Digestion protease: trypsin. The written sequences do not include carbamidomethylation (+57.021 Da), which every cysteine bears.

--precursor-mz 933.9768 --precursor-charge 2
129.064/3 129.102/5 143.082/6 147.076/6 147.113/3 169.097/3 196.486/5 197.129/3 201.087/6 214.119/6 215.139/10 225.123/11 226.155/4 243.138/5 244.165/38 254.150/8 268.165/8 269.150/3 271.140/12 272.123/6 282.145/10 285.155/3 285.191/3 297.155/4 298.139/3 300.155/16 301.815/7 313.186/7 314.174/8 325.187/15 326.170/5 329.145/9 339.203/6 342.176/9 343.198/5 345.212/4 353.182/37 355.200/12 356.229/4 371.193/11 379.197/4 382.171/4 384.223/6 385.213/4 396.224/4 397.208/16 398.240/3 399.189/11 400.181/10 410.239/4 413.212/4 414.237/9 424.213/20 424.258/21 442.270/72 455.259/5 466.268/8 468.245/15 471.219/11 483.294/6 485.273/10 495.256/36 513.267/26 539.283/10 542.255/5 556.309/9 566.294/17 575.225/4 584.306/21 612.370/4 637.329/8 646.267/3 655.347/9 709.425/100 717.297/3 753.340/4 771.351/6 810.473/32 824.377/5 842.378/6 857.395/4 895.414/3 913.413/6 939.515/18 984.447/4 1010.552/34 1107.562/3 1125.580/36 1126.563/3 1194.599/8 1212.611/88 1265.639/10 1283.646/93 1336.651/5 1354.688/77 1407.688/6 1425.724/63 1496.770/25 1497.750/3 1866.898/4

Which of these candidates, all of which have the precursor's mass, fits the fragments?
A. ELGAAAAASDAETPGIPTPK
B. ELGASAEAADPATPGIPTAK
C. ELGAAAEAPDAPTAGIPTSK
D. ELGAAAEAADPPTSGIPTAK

Answer: A, ELGAAAAASDAETPGIPTPK.

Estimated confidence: 99%
Assignments:
* 709.425 = y7
* 1283.646 = y13
* 1212.611 = y12
* 1354.688 = y14
* 442.270 = y4
* 1425.724 = y15
* 244.165 = y2
* 353.182 = b4-18
* 495.256 = b6-18
* 1125.580 = y11
* 1010.552 = y10
* 810.473 = y8
* 513.267 = b6
* 1496.770 = y16
* 584.306 = b7
* 424.258 = y4-18
* 424.213 = b5-18
* 939.515 = y9
* 566.294 = b7-18
* 300.155 = b3
* 271.140 = int GAAA
* 371.193 = b4
* 225.123 = b2-18
* 399.189 = int AETP
* 215.139 = a2
* 1265.639 = y13-18
* 282.145 = b3-18
* 485.273 = a6
* 655.347 = b8
* 556.309 = a7
* 637.329 = b8-18
* 268.165 = int PGI
* 466.268 = int PGIPT
* 1194.599 = y12-18
* 313.186 = int LGAA
* 214.119 = int AAA
* 143.082 = int AA
* 201.087 = int AE
* 1407.688 = b16-18
* 343.198 = a4
* 129.102 = y1-18
* 243.138 = b2
* 226.155 = y2-18
* 857.395 = b10
* 612.370 = y6
* 345.212 = y3
* 147.113 = y1
* 1107.562 = y11-18
* 285.155 = int AAAA